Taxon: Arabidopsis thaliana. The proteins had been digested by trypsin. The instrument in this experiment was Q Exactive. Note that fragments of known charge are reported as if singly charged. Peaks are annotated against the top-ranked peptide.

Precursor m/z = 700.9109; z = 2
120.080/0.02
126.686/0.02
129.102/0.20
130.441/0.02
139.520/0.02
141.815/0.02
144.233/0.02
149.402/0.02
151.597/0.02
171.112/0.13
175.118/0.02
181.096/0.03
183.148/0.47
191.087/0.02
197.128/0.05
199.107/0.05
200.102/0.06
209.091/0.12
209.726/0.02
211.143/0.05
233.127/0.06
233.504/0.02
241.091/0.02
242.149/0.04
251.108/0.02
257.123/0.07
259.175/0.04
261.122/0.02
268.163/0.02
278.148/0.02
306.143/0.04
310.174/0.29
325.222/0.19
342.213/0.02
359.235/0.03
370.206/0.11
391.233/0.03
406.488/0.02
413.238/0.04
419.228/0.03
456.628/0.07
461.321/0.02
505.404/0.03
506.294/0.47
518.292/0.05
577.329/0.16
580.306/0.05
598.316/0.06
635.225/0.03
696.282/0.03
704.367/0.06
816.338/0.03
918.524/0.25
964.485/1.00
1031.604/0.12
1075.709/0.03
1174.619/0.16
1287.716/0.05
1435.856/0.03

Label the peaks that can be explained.
171.112 (b2) | 242.149 (b3) | 257.123 (internal GAQ) | 268.163 (internal APV) | 310.174 (y2) | 325.222 (internal PVK) | 342.213 (a4) | 370.206 (b4) | 391.233 (y3-H2O) | 413.238 (internal DILA) | 506.294 (y4) | 577.329 (y5) | 580.306 (b6-H2O) | 598.316 (b6) | 918.524 (y8) | 1031.604 (y9) | 1287.716 (y12)

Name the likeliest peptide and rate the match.
1. LGAQLDILAPVKY, probability 99%

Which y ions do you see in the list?
y2, y4, y5, y8, y9 and y12.